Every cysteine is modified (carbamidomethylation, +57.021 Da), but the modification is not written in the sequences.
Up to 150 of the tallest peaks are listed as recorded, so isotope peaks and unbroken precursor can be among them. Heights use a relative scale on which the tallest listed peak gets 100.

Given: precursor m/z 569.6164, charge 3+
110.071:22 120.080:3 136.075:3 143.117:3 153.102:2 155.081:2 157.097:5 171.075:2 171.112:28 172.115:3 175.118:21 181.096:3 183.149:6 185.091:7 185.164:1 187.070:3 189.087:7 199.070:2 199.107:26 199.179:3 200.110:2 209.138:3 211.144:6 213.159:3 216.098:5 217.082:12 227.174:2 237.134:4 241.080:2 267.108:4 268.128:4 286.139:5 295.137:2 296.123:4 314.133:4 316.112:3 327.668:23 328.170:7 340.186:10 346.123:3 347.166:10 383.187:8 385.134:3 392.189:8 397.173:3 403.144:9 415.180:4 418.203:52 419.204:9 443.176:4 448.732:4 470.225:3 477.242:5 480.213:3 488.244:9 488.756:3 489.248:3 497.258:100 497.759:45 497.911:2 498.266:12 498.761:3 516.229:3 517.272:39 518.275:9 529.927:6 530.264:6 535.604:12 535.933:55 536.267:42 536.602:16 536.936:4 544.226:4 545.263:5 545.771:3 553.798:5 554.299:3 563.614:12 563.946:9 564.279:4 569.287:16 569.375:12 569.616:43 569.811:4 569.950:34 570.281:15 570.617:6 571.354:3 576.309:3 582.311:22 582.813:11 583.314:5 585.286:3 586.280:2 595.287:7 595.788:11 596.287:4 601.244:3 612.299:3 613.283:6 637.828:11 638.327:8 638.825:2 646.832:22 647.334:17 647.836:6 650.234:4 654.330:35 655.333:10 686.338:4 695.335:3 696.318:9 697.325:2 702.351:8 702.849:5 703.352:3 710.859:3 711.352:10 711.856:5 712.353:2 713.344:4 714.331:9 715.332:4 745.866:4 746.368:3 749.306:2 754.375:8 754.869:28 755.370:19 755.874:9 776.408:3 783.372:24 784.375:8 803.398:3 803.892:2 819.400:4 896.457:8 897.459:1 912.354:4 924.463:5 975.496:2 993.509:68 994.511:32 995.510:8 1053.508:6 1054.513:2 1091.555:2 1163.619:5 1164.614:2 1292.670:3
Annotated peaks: 497.258 = y9^2 | 993.509 = y9 | 535.933 = y15^3 | 418.203 = y4 | 497.759 = y9^2+i | 569.616 = precursor^3 | 536.267 = y15^3+i | 517.272 = y5 | 654.330 = y6 | 569.950 = precursor^3+i | 994.511 = y9+i | 754.869 = y14^2 | 171.112 = a2 | 199.107 = b2 | 783.372 = y7 | 327.668 = y6^2 | 582.311 = y11^2 | 646.832 = y12^2 | 110.071 = Imm-H | 175.118 = y1 | 755.370 = y14^2+i | 647.334 = y12^2+i | 536.602 = y15^3+2i | 570.281 = precursor^3+2i | 563.614 = precursor-H2O^3 | 217.082 = int(SQ[Deamidated]) | 595.788 = b11^2 | 637.828 = y12-H2O^2 | 582.813 = y11^2+i | 347.166 = y3 | 711.352 = y13^2 | 340.186 = int(PLE) | 655.333 = y6+i | 755.874 = y14^2+2i | 714.331 = b7 | 696.318 = b7-H2O | 563.946 = precursor-H2O^3+i | 419.204 = y4+i | 403.144 = int(SQ[Deamidated]EG) | 518.275 = y5+i | 638.327 = y12-H2O^2+i | 896.457 = y8 | 702.351 = y13-H2O^2 | 392.189 = y7^2 | 995.510 = y9+2i | 784.375 = y7+i | 383.187 = y7-H2O^2 | 185.091 = int(PS) | 328.170 = y6^2+i | 189.087 = int(SQ[Deamidated]-CO) | 570.617 = precursor^3+3i | 211.144 = int(LP) | 647.836 = y12^2+2i | 613.283 = int(PSQ[Deamidated]EGL) | 183.149 = int(LP-CO) | 1053.508 = b10 | 702.849 = y13-H2O^2+i | 553.798 = y10^2 | 1163.619 = y11 | 477.242 = int(PLEH) | 157.097 = int(PS-CO) | 286.139 = b3 | 711.856 = y13^2+i | 583.314 = y11^2+2i | 924.463 = b9 | 596.287 = b11^2+i | 686.338 = a7 | 564.279 = precursor-H2O^3+2i | 745.866 = y14-H2O^2 | 715.332 = b7+i | 268.128 = b3-H2O | 296.123 = int(PSQ[Deamidated]-H2O) | 448.732 = y8^2 | 415.180 = b4 | 536.936 = y15^3+3i | 267.108 = int(EH) | 544.226 = b5 | 443.176 = int(PSQ[Deamidated]E) | 237.134 = int(HV) | 314.133 = int(PSQ[Deamidated]) | 397.173 = b4-H2O | 554.299 = y10^2+i | 516.229 = a5 | 209.138 = int(HV-CO) | 181.096 = b2-H2O | 803.398 = y15^2 | 172.115 = a2+i | 346.123 = int(SQ[Deamidated]E) | 703.352 = y13-H2O^2+2i | 316.112 = int(Q[Deamidated]EG) | 746.368 = y14-H2O^2+i | 576.309 = int(PLEHV) | 601.244 = b6 | 187.070 = int(EG) | 1164.614 = y11+i | 712.353 = y13^2+2i | 1054.513 = b10+i | 803.892 = y15^2+i | 200.110 = b2+i | 697.325 = b7-H2O+i | 199.070 = int(SQ[Deamidated]-H2O) | 638.825 = y12-H2O^2+2i | 975.496 = y9-H2O | 897.459 = y8+i
Candidate sequences:
* TPSQ[Deamidated]EGLPLEHVAGDR: secure, 99%
PTMs: deamidation on Q4
Precursor error: +0.1 ppm
Explained intensity: 87%
Bonds covered: 14 of 15
From protein: tRNA (uracil-5-)-methyltransferase homolog A (TRMT2A, Q8IZ69)

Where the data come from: Species: Homo sapiens. Digested with trypsin. Method used for fragmentation: HCD.